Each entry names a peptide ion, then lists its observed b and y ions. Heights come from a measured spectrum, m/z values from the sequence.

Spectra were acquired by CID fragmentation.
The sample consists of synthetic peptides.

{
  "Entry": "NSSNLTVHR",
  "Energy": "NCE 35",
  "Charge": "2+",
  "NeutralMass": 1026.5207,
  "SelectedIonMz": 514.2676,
  "data": {"913.48": [457, "y8+"], "853.42": [2927, "b8+"], "826.45": [7817, "y7+"], "739.42": [8158, "y6+"], "716.36": [597, "b7+"], "625.38": [6352, "y5+"], "617.29": [823, "b6+"], "516.24": [72, "b5+"], "457.25": [9999, "y8++"], "427.21": [646, "b8++"], "413.73": [9848, "y7++"], "411.25": [7055, "y3+"], "403.16": [1202, "b4+"], "370.21": [3066, "y6++"], "313.19": [1450, "y5++"], "312.18": [7431, "y2+"], "289.11": [707, "b3+"], "202.08": [4223, "b2+"], "175.12": [4665, "y1+"]}
}

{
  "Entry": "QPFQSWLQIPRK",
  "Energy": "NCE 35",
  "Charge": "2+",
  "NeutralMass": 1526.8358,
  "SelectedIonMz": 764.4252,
  "data": {"1399.78": [183, "y11+"], "1381.74": [355, "b11+"], "1302.73": [893, "y10+"], "1225.64": [109, "b10+"], "1155.66": [600, "y9+"], "1128.58": [1612, "b9+"], "1027.60": [2192, "y8+"], "1015.50": [641, "b8+"], "940.57": [1632, "y7+"], "887.44": [553, "b7+"], "774.36": [237, "b6+"], "754.49": [91, "y6+"], "700.40": [3108, "y11++"], "691.37": [9481, "b11++"], "651.87": [4184, "y10++"], "641.41": [3596, "y5+"], "588.28": [467, "b5+"], "578.34": [601, "y9++"], "514.31": [1138, "y8++"], "513.35": [4050, "y4+"], "501.25": [497, "b4+"], "400.27": [9999, "y3+"], "373.19": [810, "b3+"], "303.21": [308, "y2+"], "226.12": [78, "b2+"]}
}

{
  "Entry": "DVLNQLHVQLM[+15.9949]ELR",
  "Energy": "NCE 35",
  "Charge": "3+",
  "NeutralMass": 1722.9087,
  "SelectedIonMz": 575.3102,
  "data": {"1160.64": [3, "b10+"], "1154.64": [1, "y9+"], "1047.56": [11, "b9+"], "1041.55": [12, "y8+"], "919.50": [18, "b8+"], "904.49": [122, "y7+"], "820.43": [44, "b7+"], "805.42": [103, "y6+"], "775.41": [47, "b13++"], "755.41": [9999, "y12++"], "718.86": [137, "b12++"], "698.87": [3942, "y11++"], "683.37": [111, "b6+"], "677.37": [133, "y5+"], "654.34": [57, "b11++"], "641.85": [561, "y10++"], "580.82": [6, "b10++"], "577.82": [7, "y9++"], "570.29": [4, "b5+"], "564.28": [295, "y4+"], "524.28": [120, "b9++"], "521.28": [628, "y8++"], "460.25": [24, "b8++"], "452.75": [108, "y7++"], "442.23": [101, "b4+"], "417.25": [67, "y3+"], "403.22": [23, "y6++"], "339.19": [50, "y5++"], "328.19": [260, "b3+"], "288.20": [113, "y2+"], "215.10": [782, "b2+"], "209.13": [7, "y3++"], "175.12": [14, "y1+"]}
}

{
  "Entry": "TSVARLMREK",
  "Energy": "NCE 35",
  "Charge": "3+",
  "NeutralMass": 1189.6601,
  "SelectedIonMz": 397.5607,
  "data": {"915.52": [1, "b8+"], "832.48": [1, "y6+"], "676.38": [49, "y5+"], "628.38": [8, "b6+"], "563.30": [74, "y4+"], "545.31": [3842, "y9++"], "522.78": [809, "b9++"], "515.29": [55, "b5+"], "501.80": [9999, "y8++"], "458.26": [49, "b8++"], "452.26": [3781, "y7++"], "432.26": [72, "y3+"], "416.74": [1163, "y6++"], "380.21": [283, "b7++"], "359.19": [65, "b4+"], "338.69": [232, "y5++"], "288.16": [254, "b3+"], "282.15": [25, "y4++"], "276.16": [346, "y2+"], "258.15": [32, "b5++"], "216.63": [18, "y3++"], "189.09": [1083, "b2+"], "147.11": [54, "y1+"]}
}

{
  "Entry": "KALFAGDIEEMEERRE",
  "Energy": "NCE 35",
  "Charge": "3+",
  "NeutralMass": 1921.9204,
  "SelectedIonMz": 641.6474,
  "data": {"1463.67": [41, "b13+"], "1463.64": [41, "y12+"], "1392.61": [67, "y11+"], "1335.58": [18, "y10+"], "1334.63": [19, "b12+"], "1220.56": [7, "y9+"], "1205.59": [13, "b11+"], "1107.47": [10, "y8+"], "1074.55": [78, "b10+"], "978.43": [36, "y7+"], "945.50": [127, "b9+"], "897.92": [9999, "y15++"], "888.44": [1396, "b15++"], "862.40": [4785, "y14++"], "849.39": [79, "y6+"], "816.46": [525, "b8+"], "810.39": [197, "b14++"], "805.86": [3750, "y13++"], "732.34": [2038, "b13++"], "732.33": [2038, "y12++"], "718.35": [49, "y5+"], "703.38": [278, "b7+"], "696.81": [692, "y11++"], "668.30": [149, "y10++"], "667.82": [53, "b12++"], "610.78": [1368, "y9++"], "603.30": [41, "b11++"], "589.31": [297, "y4+"], "554.24": [107, "y8++"], "537.78": [153, "b10++"], "531.33": [88, "b5+"], "489.72": [257, "y7++"], "473.26": [20, "b9++"], "460.29": [259, "b4+"], "460.26": [259, "y3+"], "425.20": [258, "y6++"], "408.73": [10, "b8++"], "352.19": [16, "b7++"], "313.22": [162, "b3+"], "304.16": [49, "y2+"], "295.16": [218, "y4++"], "266.17": [18, "b5++"], "230.65": [191, "b4++"], "230.63": [191, "y3++"], "200.14": [46, "b2+"]}
}

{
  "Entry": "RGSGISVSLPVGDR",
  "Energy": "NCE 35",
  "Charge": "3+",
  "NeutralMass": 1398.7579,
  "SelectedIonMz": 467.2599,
  "data": {"929.51": [4, "y9+"], "857.48": [1000, "b9+"], "842.47": [21, "y8+"], "744.40": [685, "b8+"], "743.40": [416, "y7+"], "657.37": [470, "b7+"], "656.37": [339, "y6+"], "622.34": [137, "y13++"], "613.33": [87, "b13++"], "593.82": [51, "y12++"], "558.30": [222, "b6+"], "555.82": [94, "b12++"], "550.31": [36, "y11++"], "543.29": [9999, "y5+"], "527.31": [469, "b11++"], "521.80": [22, "y10++"], "477.77": [187, "b10++"], "471.27": [30, "b5+"], "446.24": [306, "y4+"], "429.25": [2329, "b9++"], "372.70": [743, "b8++"], "358.18": [53, "b4+"], "347.17": [396, "y3+"], "329.19": [498, "b7++"], "328.69": [498, "y6++"], "301.16": [16, "b3+"], "290.15": [56, "y2+"], "272.15": [2717, "y5++"], "236.14": [13, "b5++"], "223.62": [5, "y4++"], "214.13": [15, "b2+"], "175.12": [123, "y1+"], "174.09": [9, "y3++"], "151.08": [1, "b3++"]}
}

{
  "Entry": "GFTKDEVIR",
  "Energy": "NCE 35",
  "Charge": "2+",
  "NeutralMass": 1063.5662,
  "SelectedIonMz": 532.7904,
  "data": {"890.46": [1160, "b8+"], "860.48": [2588, "y7+"], "777.38": [463, "b7+"], "759.44": [3715, "y6+"], "678.31": [590, "b6+"], "631.34": [9999, "y5+"], "549.27": [1131, "b5+"], "516.31": [3200, "y4+"], "504.28": [1175, "y8++"], "434.24": [285, "b4+"], "430.75": [7133, "y7++"], "389.19": [11, "b7++"], "387.27": [1365, "y3+"], "380.22": [1332, "y6++"], "339.66": [54, "b6++"], "316.17": [13, "y5++"], "306.14": [785, "b3+"], "288.20": [602, "y2+"], "275.14": [15, "b5++"], "205.10": [635, "b2+"], "175.12": [945, "y1+"]}
}

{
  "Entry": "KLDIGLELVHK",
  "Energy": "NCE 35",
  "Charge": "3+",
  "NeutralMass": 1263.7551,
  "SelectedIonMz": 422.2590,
  "data": {"1023.58": [34, "y9+"], "981.60": [494, "b9+"], "908.56": [178, "y8+"], "882.53": [346, "b8+"], "795.47": [1177, "y7+"], "769.45": [3008, "b7+"], "738.45": [610, "y6+"], "640.40": [3759, "b6+"], "625.37": [7792, "y5+"], "568.84": [9999, "y10++"], "559.83": [4758, "b10++"], "527.32": [5908, "b5+"], "512.30": [3952, "y9++"], "496.32": [9452, "y4+"], "491.30": [53, "b9++"], "470.30": [714, "b4+"], "454.78": [3625, "y8++"], "441.77": [137, "b8++"], "398.24": [1423, "y7++"], "385.23": [454, "b7++"], "383.24": [6044, "y3+"], "369.73": [2041, "y6++"], "357.21": [1191, "b3+"], "320.71": [236, "b6++"], "313.19": [2214, "y5++"], "284.17": [2014, "y2+"], "264.16": [136, "b5++"], "248.67": [3681, "y4++"], "242.19": [213, "b2+"], "192.12": [167, "y3++"], "147.11": [1252, "y1+"]}
}

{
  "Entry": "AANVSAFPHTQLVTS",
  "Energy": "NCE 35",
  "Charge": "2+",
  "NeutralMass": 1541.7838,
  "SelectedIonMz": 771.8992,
  "data": {"1400.72": [44, "y13+"], "1336.70": [3625, "b13+"], "1286.67": [351, "y12+"], "1237.63": [1610, "b12+"], "1187.61": [4028, "y11+"], "1124.55": [732, "b11+"], "1100.57": [1965, "y10+"], "1029.54": [5385, "y9+"], "996.49": [237, "b10+"], "895.44": [319, "b9+"], "882.47": [7099, "y8+"], "785.42": [365, "y7+"], "758.38": [64, "b8+"], "736.38": [357, "y14++"], "719.38": [7875, "b14++"], "700.86": [912, "y13++"], "668.85": [9999, "b13++"], "661.33": [3501, "b7+"], "648.36": [421, "y6+"], "619.32": [3230, "b12++"], "594.31": [127, "y11++"], "562.78": [224, "b11++"], "550.79": [109, "y10++"], "547.31": [87, "y5+"], "515.27": [330, "y9++"], "514.26": [1207, "b6+"], "498.75": [54, "b10++"], "448.22": [54, "b9++"], "443.22": [550, "b5+"], "419.25": [148, "y4+"], "393.21": [7, "y7++"], "356.19": [945, "b4+"], "306.17": [180, "y3+"], "257.12": [411, "b3+"]}
}

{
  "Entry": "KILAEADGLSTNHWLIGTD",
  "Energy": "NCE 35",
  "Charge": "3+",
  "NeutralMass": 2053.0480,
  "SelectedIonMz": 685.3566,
  "data": {"1350.70": [4, "b13+"], "1256.63": [16, "y11+"], "1143.54": [29, "y10+"], "1099.60": [34, "b11+"], "1056.51": [32, "y9+"], "998.55": [31, "b10+"], "963.48": [273, "y18++"], "961.01": [1422, "b18++"], "955.46": [409, "y8+"], "911.52": [595, "b9+"], "910.49": [1268, "b17++"], "906.94": [123, "y17++"], "881.98": [9999, "b16++"], "850.40": [47, "y16++"], "841.42": [260, "y7+"], "825.44": [6406, "b15++"], "814.88": [89, "y15++"], "798.44": [199, "b8+"], "768.89": [204, "b14++"], "750.36": [49, "y14++"], "741.41": [191, "b7+"], "704.36": [90, "y6+"], "657.33": [1114, "y12++"], "628.82": [454, "y11++"], "607.32": [404, "b12++"], "572.28": [293, "y10++"], "555.35": [170, "b5+"], "550.30": [110, "b11++"], "518.28": [88, "y5+"], "499.78": [113, "b10++"], "478.24": [48, "y8++"], "456.26": [132, "b9++"], "426.31": [52, "b4+"], "421.21": [36, "y7++"], "405.20": [687, "y4+"], "399.72": [22, "b8++"], "371.21": [84, "b7++"], "355.27": [43, "b3+"], "292.11": [440, "y3+"], "278.18": [13, "b5++"], "242.19": [33, "b2+"], "235.09": [116, "y2+"]}
}

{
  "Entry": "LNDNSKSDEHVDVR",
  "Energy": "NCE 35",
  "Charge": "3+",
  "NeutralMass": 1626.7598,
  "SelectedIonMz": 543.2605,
  "data": {"1171.57": [3, "y10+"], "1003.43": [253, "b9+"], "956.44": [147, "y8+"], "874.39": [2230, "b8+"], "869.41": [65, "y7+"], "757.85": [1828, "y13++"], "754.38": [284, "y6+"], "727.33": [147, "b13++"], "700.82": [4043, "y12++"], "677.80": [9999, "b12++"], "672.33": [88, "b6+"], "643.31": [1236, "y11++"], "625.34": [255, "y5+"], "620.28": [552, "b11++"], "586.29": [349, "y10++"], "570.75": [625, "b10++"], "544.24": [4, "b5+"], "502.22": [104, "b9++"], "488.28": [1192, "y4+"], "478.73": [572, "y8++"], "457.20": [90, "b4+"], "437.70": [62, "b8++"], "435.21": [104, "y7++"], "389.21": [770, "y3+"], "380.19": [26, "b7++"], "377.70": [2220, "y6++"], "343.16": [272, "b3+"], "313.17": [417, "y5++"], "274.19": [8153, "y2+"], "228.13": [376, "b2+"], "195.11": [28, "y3++"], "175.12": [341, "y1+"]}
}